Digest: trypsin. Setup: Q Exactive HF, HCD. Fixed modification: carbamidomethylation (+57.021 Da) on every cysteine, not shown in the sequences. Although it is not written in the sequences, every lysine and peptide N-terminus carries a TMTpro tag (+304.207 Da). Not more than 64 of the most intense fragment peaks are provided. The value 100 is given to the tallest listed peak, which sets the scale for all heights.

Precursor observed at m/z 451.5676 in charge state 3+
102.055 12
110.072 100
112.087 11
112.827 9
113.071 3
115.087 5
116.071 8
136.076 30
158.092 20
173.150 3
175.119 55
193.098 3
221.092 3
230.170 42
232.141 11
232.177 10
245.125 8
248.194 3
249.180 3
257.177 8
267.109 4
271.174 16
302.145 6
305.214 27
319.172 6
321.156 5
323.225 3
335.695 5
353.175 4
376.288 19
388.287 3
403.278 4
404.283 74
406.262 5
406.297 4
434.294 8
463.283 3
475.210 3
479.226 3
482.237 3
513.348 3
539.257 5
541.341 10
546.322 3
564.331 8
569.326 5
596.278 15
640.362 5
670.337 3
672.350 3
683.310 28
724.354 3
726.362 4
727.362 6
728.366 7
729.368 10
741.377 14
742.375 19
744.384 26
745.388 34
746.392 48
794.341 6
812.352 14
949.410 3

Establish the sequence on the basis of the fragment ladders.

Taking the precursor at m/z 451.5676 with its charge of 3+, we get a neutral mass of 1351.681 Da.

y ladder (C-terminus first), start = water + proton (19.018):
y1 175.119: +156.101 = R
y3 319.172: +144.053 = possibly G + S
y4 482.237: +163.065 = Y
y5 539.257: +57.020 = G
y6 596.278: +57.021 = G
y7 683.310: +87.032 = S
y8 812.352: +129.042 = E
y9 949.410: +137.058 = H
What is left from the last y ion to MH+: 403.28 = V with the terminal +304.21

b series from the N-terminal end, starting value H+ (1.007):
b1 404.283: +403.276 = V with the terminal +304.21
b2 541.341: +137.058 = H

Sequence with mass gaps: VHESGGY[144.053]R.

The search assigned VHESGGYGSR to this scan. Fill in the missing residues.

144.053: GS, 144.053 by calculation
The whole peptide comes to 1351.681 Da, against 1351.681 measured.

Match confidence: near certain
Assigned peaks: y1 175.12 | y3 319.17 | y4 482.24 | y5 539.26 | y6 596.28 | y7 683.31 | y8 812.35 | y9 949.41 | y9^2+ 475.21 | b1 404.28 | b2 541.34 | b2^2+ 271.17 | b3^2+ 335.70 | y1-NH3 158.09 | y2-NH3 245.13 | y3-NH3 302.15 | y8-H2O 794.34 | a1 376.29 | a2 513.35 | int GY-CO 193.10 | int GY 221.09 | int HE 267.11 | imm. E 102.06 | imm. H 110.07 | imm. R-NH3 112.09 | imm. Y 136.08 | tag ion 305.21